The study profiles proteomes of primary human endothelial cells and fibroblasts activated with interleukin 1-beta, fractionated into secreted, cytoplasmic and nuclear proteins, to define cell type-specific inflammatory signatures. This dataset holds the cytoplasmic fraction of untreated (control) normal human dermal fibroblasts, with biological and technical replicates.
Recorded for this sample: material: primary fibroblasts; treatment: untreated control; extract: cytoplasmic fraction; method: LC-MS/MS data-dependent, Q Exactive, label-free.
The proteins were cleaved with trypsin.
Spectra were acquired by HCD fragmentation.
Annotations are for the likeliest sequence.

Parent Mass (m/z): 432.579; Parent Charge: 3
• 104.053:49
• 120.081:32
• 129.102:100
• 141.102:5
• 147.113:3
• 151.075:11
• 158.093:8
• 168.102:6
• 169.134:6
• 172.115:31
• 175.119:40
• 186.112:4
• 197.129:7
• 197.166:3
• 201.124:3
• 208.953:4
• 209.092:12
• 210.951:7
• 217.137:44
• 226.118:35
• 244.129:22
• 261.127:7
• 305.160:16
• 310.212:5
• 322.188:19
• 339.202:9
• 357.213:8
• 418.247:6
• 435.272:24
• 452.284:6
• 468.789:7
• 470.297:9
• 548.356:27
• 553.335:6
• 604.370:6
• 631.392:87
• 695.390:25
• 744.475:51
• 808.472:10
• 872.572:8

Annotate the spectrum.
y1+ +R: 175.12
y2+ +F: 322.19
y3+ +I: 435.27
y4+ +I: 548.36
y5+ +M(ox): 695.39
y6+ +I: 808.47
y7++ +K: 468.79
y1-NH3+: 158.09
y2-NH3+: 305.16
y3-NH3+: 418.25
y5-CH4SO+: 631.39
y6-CH4SO+: 744.48
y7-CH4SO+: 872.57
a2+: 217.14
int. DK: 244.13
int. IM(ox): 261.13
int. LDK: 357.21
int. LDKI: 470.30
Imm-M: 104.05
Imm-F: 120.08

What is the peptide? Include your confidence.
MLDKIM(ox)IIFR, high, 99%

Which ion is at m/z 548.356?
The ion observed at m/z 548.356 is y4+. It represents the last 4 residues (IIFR), charge 1+.

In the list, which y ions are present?
y1, y2, y3, y4, y5, y6 and y7.

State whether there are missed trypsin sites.
The missed-cleavage count is 1, with no cut after K4.